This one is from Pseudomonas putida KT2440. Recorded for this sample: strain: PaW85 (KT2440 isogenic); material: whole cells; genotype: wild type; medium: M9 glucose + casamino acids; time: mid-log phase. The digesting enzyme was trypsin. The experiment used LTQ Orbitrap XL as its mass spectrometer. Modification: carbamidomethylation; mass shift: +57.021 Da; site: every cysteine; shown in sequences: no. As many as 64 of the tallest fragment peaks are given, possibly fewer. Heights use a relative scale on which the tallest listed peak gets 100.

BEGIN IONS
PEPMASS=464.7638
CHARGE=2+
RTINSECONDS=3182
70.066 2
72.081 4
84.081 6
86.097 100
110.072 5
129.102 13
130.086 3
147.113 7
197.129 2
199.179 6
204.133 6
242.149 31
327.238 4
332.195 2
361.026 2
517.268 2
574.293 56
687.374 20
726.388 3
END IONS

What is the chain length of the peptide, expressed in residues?
Length: 11 residues.

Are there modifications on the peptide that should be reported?
Negative.

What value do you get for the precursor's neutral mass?
927.513 Da = 2 × (m/z − 1.00728).

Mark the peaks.
147.113 [y(1)], 204.133 [y(2)], 332.195 [y(4)], 517.268 [y(6)], 574.293 [y(7)], 687.374 [y(8)], 242.149 [b(3)], 129.102 [y(1)-H2O], 130.086 [y(1)-NH3], 84.081 [imm K-NH3], 86.097 [imm L/I]

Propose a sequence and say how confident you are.
AGLIGANGAGK (confident)

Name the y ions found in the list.
y1, y2, y4, y6, y7 and y8.

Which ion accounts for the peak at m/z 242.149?
At m/z 242.149 the ion is b(3), which denotes the first 3 residues (AGL), charge 1+.